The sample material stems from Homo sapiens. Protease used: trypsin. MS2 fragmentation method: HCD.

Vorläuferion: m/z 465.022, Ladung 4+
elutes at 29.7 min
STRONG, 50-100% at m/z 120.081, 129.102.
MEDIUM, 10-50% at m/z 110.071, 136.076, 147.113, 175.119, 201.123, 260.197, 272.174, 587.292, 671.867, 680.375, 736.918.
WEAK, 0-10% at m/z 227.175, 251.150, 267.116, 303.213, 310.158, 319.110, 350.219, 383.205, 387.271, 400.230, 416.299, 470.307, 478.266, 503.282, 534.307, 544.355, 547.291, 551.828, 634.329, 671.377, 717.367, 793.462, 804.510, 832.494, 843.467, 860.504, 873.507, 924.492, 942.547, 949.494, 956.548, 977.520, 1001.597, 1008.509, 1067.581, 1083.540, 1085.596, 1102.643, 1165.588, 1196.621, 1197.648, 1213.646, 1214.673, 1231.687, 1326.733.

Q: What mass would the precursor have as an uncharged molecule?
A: By the relation M = (m/z − 1.00728) × 4, M is 1856.059 Da.

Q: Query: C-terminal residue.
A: K = lysine.

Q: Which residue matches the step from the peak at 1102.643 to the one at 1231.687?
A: They sit 129.044 apart, and that matches glutamate (E) (residue mass 129.043).

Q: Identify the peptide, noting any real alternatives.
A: LSALLQETKELKNEIK 99%

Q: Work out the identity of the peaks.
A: 129.102 y1-H2O, 147.113 y1, 201.123 b2, 260.197 y2, 503.282 y4, 551.828 y9^2+, 671.377 y11-H2O^2+, 671.867 y11-NH3^2+, 680.375 y11^2+, 736.918 y12^2+, 793.462 y13^2+, 873.507 y7, 1001.597 y8, 1102.643 y9, 1231.687 y10

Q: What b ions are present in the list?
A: b2.

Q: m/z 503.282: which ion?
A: It is y4 at m/z 503.282: the last 4 residues (NEIK), charge 1+.

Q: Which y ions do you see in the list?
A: y1, y2, y4, y7, y8, y9, y10, y11, y12 and y13.